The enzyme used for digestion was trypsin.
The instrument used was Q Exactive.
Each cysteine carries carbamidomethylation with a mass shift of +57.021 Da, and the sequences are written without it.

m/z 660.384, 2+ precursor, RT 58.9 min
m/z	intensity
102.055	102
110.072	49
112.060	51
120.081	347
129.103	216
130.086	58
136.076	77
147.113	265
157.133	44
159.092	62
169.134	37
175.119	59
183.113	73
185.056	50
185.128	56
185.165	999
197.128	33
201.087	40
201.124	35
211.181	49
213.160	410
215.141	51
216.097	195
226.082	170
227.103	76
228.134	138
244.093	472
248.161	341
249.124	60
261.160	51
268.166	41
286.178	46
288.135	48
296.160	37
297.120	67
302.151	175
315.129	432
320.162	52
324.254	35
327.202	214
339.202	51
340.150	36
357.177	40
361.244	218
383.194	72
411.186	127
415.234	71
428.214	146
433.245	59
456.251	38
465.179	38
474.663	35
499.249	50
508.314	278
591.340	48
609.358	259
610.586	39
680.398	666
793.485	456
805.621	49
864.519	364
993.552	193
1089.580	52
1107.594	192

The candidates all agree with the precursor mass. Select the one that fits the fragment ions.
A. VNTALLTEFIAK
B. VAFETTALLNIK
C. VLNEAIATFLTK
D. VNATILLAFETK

Answer: C, VLNEAIATFLTK. Counting the matched b and y ions gives 1 for A, 1 for B, 13 for C and 2 for D.

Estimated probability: 99%
Peaks accounted for:
ion	m/z
a2	185.165
y6	680.398
internal-NE	244.093
y7	793.485
internal-NEA	315.129
b2	213.160
y8	864.519
imm(F)	120.081
y2	248.161
y4	508.314
y1	147.113
y5	609.358
y3	361.244
y1-H2O	129.103
b3	327.202
internal-NE-CO	216.097
y9	993.552
y10	1107.594
internal-ATF-H2O	302.151
internal-NE-H2O	226.082
internal-LNEA	428.214
internal-LN	228.134
imm(E)	102.055
internal-NEA-H2O	297.120
internal-TF	249.124
internal-IATF	433.245
y1-NH3	130.086
internal-AI	185.128
internal-ATF	320.162
y10-H2O	1089.580
internal-FL	261.160
internal-LT	215.141
internal-IAT	286.178
internal-AI-CO	157.133
internal-IAT-H2O	268.166
internal-EA	201.087
internal-LNE	357.177
b4	456.251
internal-LT-H2O	197.128